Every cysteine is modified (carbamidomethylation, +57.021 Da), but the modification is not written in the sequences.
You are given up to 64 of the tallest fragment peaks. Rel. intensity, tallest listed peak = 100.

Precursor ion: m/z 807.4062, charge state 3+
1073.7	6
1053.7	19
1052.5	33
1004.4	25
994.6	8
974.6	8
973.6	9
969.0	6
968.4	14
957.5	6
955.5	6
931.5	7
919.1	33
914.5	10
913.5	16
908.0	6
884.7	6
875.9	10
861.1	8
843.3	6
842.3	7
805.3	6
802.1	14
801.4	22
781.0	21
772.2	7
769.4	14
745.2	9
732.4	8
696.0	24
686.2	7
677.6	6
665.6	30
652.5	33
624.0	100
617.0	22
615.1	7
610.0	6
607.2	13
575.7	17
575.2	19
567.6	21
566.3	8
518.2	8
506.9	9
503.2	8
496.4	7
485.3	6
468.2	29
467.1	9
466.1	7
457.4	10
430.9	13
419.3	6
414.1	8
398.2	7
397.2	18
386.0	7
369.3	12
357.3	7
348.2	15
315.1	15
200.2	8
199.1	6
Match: QADVAVFEAVSGPPPADLCHALR, probability 99%
PTMs: only the fixed ones
Precursor error: +0.6 ppm
Explained intensity: 57%
Bonds covered: 14 of 22
Protein's organism: Mus musculus
Precursor neutral mass: 2419.197 Da
Specificity: one end was not made by the enzyme
Assignments:
624.0,y11++
919.1,y17++
652.5,y12++
1052.5,y9+
468.2,b5-NH3+
1004.4,y19++
696.0,y13++
801.4,precursor-H2O+++
781.0,y15++
397.2,b4-NH3+
913.5,b9-H2O+
315.1,b3+
769.4,y6+
968.4,y18++
430.9,b8++
914.5,b9-H2O+ M+1
467.1,b5-H2O+
745.2,y14++
414.1,b4+
200.2,b2+
566.3,b6-H2O+
842.3,b8-H2O+
931.5,b9+
496.4,y4+
398.2,b4-NH3+ M+1
955.5,y8+
485.3,b5+

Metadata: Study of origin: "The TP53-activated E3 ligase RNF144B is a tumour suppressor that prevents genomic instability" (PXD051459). The sample originates from Mus musculus. Experimental condition: material: oncogene-expressing (E1A, HRas G12V) mouse embryonic fibroblasts; genotype: control shRNA (Renilla); medium: DMEM with 10% FBS. Protease for the digest: trypsin. Spectra were acquired by HCD fragmentation; the instrument was Orbitrap Eclipse. Fragment masses are of low resolution, good to about 0.5 m/z.